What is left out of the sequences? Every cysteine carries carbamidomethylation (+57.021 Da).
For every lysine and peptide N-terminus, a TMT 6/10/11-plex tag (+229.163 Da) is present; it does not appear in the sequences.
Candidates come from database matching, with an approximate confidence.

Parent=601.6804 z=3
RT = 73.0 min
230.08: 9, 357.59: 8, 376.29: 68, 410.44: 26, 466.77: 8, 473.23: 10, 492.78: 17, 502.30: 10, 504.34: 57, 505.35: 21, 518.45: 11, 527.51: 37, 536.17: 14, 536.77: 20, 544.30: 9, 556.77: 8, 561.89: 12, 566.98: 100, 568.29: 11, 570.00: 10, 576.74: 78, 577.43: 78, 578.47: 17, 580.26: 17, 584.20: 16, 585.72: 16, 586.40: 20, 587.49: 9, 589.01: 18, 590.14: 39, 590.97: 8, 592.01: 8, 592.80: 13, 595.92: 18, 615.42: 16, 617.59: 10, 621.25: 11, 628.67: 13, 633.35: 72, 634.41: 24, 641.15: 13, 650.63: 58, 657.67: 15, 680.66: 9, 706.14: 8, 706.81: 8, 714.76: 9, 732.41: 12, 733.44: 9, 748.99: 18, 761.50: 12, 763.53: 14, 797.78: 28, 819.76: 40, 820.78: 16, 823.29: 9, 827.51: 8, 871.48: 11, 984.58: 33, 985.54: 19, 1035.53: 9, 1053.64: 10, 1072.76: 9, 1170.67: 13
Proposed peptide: VIQEDGLSVEQK
Assignment confidence: 99%
Modifications: only the fixed ones
Elemental formula: C73[13C]8H137N17[15N]2O26
Precursor error: +0.1 ppm
Intensity explained: 46%
Bond coverage: 7 of 11
From protein: Dynein axonemal assembly factor 9 (DNAAF9, Q5TEA3)
Position in protein: 660-671
Residues whose order the peaks leave open: V1-Q3, E4-G6
Marked peaks:
  576.74 b9-H2O++
  633.35 y3
  376.29 y1
  650.63 b10++
  504.34 y2
  527.51 b8-H2O++
  984.58 b7
  410.44 y5++
  634.41 y3 M+1
  505.35 y2 M+1
  536.77 b8++
  985.54 b7 M+1
  595.92 prec-H2O+++
  492.78 b7++
  615.42 y3-H2O
  1170.67 b9
  732.41 y4
  871.48 b6
  617.59 y9++
  1053.64 b8-H2O
  466.77 y6++

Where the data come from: Species: Homo sapiens. Sample conditions: fraction: 17. The protein sample was treated with trypsin for digestion. Peptides were fragmented with CID and the spectra were recorded on Orbitrap Fusion Lumos. MS2 resolution: low (0.5 m/z tolerance).